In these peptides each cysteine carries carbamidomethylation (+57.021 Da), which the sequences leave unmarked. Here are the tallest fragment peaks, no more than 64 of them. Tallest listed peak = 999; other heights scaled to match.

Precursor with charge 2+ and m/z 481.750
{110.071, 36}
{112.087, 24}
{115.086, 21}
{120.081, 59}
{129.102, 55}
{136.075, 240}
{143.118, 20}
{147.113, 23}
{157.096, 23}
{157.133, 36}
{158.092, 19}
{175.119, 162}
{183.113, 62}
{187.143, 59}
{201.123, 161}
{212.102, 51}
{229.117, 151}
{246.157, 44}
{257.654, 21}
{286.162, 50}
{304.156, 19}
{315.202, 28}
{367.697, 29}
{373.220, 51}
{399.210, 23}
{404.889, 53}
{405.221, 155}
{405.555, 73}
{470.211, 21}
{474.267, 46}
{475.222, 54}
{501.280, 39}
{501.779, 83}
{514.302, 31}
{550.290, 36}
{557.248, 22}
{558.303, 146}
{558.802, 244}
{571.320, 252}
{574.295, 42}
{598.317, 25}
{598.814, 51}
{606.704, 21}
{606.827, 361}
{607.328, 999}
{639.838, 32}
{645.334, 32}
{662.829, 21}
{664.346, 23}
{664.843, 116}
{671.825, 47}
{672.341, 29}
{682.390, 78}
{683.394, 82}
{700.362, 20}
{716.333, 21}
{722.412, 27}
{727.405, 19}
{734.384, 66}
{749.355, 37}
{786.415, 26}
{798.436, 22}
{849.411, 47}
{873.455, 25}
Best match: LDYPTPTR, near certain, 99%
Formula: C43H67N11O14
Share of listed intensity explained: 26%
Bond coverage: 6 of 7
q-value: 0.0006
Assignments: 571.320 [y5], 136.075 [imm(Y)], 175.119 [y1], 201.123 [a2], 229.117 [b2], 734.384 [y6], 373.220 [y3], 286.162 [y5(2+)], 849.411 [y7], 474.267 [y4], 367.697 [y6(2+)], 112.087 [imm(R-NH3)], 158.092 [y1-NH3]

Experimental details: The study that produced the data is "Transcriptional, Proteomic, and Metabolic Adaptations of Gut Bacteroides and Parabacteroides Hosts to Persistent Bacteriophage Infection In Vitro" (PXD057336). Digestion enzyme: trypsin. Mass spectrometer Orbitrap Exploris 480, fragmentation HCD.